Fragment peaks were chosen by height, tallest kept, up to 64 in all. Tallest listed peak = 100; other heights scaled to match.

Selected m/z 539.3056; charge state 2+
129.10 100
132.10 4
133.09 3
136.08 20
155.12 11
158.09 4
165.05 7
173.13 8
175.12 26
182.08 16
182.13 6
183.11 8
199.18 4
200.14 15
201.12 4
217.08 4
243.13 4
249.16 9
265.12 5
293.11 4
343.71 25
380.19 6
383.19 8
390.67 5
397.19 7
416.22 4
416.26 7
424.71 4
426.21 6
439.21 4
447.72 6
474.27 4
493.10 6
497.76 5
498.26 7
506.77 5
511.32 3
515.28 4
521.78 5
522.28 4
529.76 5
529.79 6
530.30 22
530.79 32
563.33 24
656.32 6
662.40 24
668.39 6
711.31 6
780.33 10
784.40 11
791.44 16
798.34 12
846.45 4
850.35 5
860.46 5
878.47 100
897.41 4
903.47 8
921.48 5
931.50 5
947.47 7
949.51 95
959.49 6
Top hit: KASEVFLQR - near certain
Formula: C48H80N14O14; Precursor mass error: -1.1 ppm; Taxon: Homo sapiens
Peak assignments: {"y1-17": 158.09, "y1": 175.12, "b2-18": 182.13, "b2-17": 183.11, "b2": 200.14, "int(SE)": 217.08, "b4": 416.22, "y3": 416.26, "b5": 515.28, "precursor-18^2": 530.30, "precursor-17^2": 530.79, "y4": 563.33, "y5": 662.40, "y6": 791.44, "y7-18": 860.46, "y7": 878.47, "y8-18": 931.50, "y8": 949.51}

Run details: organism=Homo sapiens. Experimental condition: strain: LP-1; material: cell line MHC class I immunopeptides; extract: 20% acetonitrile C18 elution. The peptides were analyzed without enzymatic digestion. Precursors were fragmented using HCD; instrument: Q Exactive.